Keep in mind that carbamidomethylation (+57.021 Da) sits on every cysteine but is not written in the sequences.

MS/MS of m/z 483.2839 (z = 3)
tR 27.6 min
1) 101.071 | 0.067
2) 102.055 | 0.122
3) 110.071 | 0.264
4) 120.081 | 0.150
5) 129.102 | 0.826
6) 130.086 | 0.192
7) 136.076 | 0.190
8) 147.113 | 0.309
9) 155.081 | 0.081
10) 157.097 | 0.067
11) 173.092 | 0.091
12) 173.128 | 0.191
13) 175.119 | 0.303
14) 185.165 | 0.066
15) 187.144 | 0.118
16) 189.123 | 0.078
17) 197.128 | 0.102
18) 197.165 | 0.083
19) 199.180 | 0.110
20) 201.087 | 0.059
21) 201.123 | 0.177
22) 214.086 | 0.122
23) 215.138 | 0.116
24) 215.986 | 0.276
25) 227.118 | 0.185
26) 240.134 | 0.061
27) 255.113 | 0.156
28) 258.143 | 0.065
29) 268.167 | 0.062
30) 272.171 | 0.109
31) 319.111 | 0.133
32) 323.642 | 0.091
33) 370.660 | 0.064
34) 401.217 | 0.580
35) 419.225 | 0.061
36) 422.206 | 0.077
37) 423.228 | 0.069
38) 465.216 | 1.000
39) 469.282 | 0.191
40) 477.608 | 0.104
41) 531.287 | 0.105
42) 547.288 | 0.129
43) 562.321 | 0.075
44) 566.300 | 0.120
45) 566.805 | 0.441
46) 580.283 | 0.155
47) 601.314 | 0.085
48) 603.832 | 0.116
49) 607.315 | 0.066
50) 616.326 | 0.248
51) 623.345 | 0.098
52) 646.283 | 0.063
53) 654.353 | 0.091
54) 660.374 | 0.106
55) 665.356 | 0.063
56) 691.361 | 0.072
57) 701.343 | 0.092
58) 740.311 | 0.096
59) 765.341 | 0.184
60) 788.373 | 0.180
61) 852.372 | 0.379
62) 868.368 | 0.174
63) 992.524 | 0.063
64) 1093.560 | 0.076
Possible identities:
1. KIITSTLEKEASK [fairly high]
Modified residues: none; Chemical formula: C63H114N16O22; Precursor mass error: +0.4 ppm; Bonds covered: 7 of 12; Source protein: Peroxisomal bifunctional enzyme (Ehhadh, Q9DBM2); Protein positions: 336-348; Precursor neutral mass: 1446.830 Da; Residues the ladder does not order: S5-L7, K9-S12
Explained peaks:
1) 101.071 | 0.067 <?>
2) 102.055 | 0.122 <Imm-E>
3) 110.071 | 0.264 <?>
4) 120.081 | 0.150 <?>
5) 129.102 | 0.826 <y(1)-H2O>
6) 130.086 | 0.192 <y(1)-NH3>
7) 136.076 | 0.190 <?>
8) 147.113 | 0.309 <y(1)>
9) 155.081 | 0.081 <?>
10) 157.097 | 0.067 <?>
11) 173.092 | 0.091 <?>
12) 173.128 | 0.191 <?>
13) 175.119 | 0.303 <?>
14) 185.165 | 0.066 <?>
15) 187.144 | 0.118 <?>
16) 189.123 | 0.078 <?>
17) 197.128 | 0.102 <?>
18) 197.165 | 0.083 <?>
19) 199.180 | 0.110 <?>
20) 201.087 | 0.059 <?>
21) 201.123 | 0.177 <?>
22) 214.086 | 0.122 <?>
23) 215.138 | 0.116 <?>
24) 215.986 | 0.276 <?>
25) 227.118 | 0.185 <?>
26) 240.134 | 0.061 <?>
27) 255.113 | 0.156 <?>
28) 258.143 | 0.065 <?>
29) 268.167 | 0.062 <?>
30) 272.171 | 0.109 <?>
31) 319.111 | 0.133 <?>
32) 323.642 | 0.091 <?>
33) 370.660 | 0.064 <?>
34) 401.217 | 0.580 <?>
35) 419.225 | 0.061 <?>
36) 422.206 | 0.077 <?>
37) 423.228 | 0.069 <?>
38) 465.216 | 1.000 <?>
39) 469.282 | 0.191 <?>
40) 477.608 | 0.104 <p-NH3+++>
41) 531.287 | 0.105 <?>
42) 547.288 | 0.129 <y(10)++>
43) 562.321 | 0.075 <y(5)>
44) 566.300 | 0.120 <?>
45) 566.805 | 0.441 <?>
46) 580.283 | 0.155 <?>
47) 601.314 | 0.085 <?>
48) 603.832 | 0.116 <y(11)++>
49) 607.315 | 0.066 <?>
50) 616.326 | 0.248 <?>
51) 623.345 | 0.098 <?>
52) 646.283 | 0.063 <?>
53) 654.353 | 0.091 <?>
54) 660.374 | 0.106 <y(12)++>
55) 665.356 | 0.063 <?>
56) 691.361 | 0.072 <y(6)>
57) 701.343 | 0.092 <?>
58) 740.311 | 0.096 <?>
59) 765.341 | 0.184 <?>
60) 788.373 | 0.180 <?>
61) 852.372 | 0.379 <?>
62) 868.368 | 0.174 <?>
63) 992.524 | 0.063 <y(9)>
64) 1093.560 | 0.076 <?>

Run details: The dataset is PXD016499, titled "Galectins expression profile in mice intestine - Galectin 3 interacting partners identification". Sample source (organism): Mus musculus. Conditions of this sample: strain: C57BL/6; material: jejunum enterocytes. The peptides come from proteins digested with trypsin. Fragmentation technique: HCD.